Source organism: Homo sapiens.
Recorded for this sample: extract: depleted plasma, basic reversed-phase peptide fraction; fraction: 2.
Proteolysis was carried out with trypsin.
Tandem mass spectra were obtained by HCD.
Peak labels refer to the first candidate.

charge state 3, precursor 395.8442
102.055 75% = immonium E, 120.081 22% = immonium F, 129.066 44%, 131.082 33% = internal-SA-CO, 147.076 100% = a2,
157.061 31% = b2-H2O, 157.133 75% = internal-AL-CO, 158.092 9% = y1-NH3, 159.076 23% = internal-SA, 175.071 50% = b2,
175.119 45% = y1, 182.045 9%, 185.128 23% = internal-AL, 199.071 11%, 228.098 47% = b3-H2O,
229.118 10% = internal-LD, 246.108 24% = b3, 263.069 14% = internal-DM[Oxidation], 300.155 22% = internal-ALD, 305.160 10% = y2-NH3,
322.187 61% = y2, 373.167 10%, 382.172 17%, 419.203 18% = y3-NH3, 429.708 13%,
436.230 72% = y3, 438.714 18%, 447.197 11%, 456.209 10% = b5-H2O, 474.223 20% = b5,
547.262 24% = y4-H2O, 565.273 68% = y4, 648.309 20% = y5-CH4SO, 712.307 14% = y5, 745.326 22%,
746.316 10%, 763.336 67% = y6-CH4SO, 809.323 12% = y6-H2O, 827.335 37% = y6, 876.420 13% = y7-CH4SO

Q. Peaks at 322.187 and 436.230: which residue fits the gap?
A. Peak-to-peak difference 114.043; matches asparagine (N), residue mass 114.043.

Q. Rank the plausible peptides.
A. {"SSALDM[Oxidation]ENFR": 0.99}

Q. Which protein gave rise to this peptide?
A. Inter-alpha-trypsin inhibitor heavy chain H2 (ITIH2, P19823), residues 157 to 166.